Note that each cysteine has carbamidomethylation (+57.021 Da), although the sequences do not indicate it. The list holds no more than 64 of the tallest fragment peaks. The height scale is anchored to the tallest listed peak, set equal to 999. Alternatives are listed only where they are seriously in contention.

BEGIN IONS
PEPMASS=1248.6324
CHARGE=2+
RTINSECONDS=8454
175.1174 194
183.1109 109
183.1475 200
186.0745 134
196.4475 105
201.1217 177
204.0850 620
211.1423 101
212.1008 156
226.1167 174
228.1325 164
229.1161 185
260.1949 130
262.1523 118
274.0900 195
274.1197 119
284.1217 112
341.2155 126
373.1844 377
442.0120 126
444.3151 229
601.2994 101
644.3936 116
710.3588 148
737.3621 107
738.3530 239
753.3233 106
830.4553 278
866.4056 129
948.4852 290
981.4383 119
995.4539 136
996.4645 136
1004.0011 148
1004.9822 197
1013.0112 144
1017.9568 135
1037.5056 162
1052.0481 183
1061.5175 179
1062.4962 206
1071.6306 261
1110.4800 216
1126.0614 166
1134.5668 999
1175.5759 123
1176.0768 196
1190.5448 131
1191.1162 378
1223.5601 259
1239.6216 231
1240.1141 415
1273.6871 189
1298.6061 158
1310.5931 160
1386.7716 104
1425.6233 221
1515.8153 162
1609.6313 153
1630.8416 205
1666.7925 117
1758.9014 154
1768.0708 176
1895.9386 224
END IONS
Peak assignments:
ion	m/z
internal LP-CO	183.1475
a_2	201.1217
internal LP	211.1423
b_2	229.1161
y_2	260.1949
internal PFQ	373.1844
y_4	444.3151
b_5	601.2994
y_6	644.3936
a_6	710.3588
b_6	738.3530
internal PFQHQD	753.3233
y_8	830.4553
b_7	866.4056
y_17²⁺	948.4852
b_8	981.4383
y_18-NH3²⁺	1004.0011
b_18-H2O²⁺	1017.9568
b_19²⁺	1062.4962
y_10	1071.6306
b_9	1110.4800
y_20-NH3²⁺	1126.0614
y_20²⁺	1134.5668
b_21²⁺	1175.5759
b_21²⁺ 13C	1176.0768
y_21²⁺	1191.1162
b_10	1223.5601
p-H2O²⁺	1239.6216
p-NH3²⁺	1240.1141
y_12	1273.6871
b_11	1310.5931
y_13	1386.7716
b_12	1425.6233
y_14	1515.8153
y_15	1630.8416
b_14	1666.7925
y_16	1758.9014
y_17	1895.9386
Candidates, best first:
1. DLPFQHQDEISDKLGEAEALLK	very strong, 99%
Mods: none
Formula: C110H174N28O38
Theoretical neutral mass: 2495.2544 Da
Precursor error: -1.7 ppm
Explained intensity: 66%
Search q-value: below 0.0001
Organism: Sparus aurata

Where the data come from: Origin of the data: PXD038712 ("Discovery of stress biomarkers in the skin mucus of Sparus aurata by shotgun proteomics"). Sampled organism(s): Sparus aurata. Skin mucus diluted, solubilised with DTT/EDTA buffer, cleaned up with a 2D clean-up kit, SP3 preparation, trypsin/LysC digestion; nanoLC C18 (50 cm) on Q Exactive, positive DDA top-10 HCD. The sample: material: skin mucus; treatment: hypoxia. The protease used was trypsin. The instrument in this experiment was Q Exactive.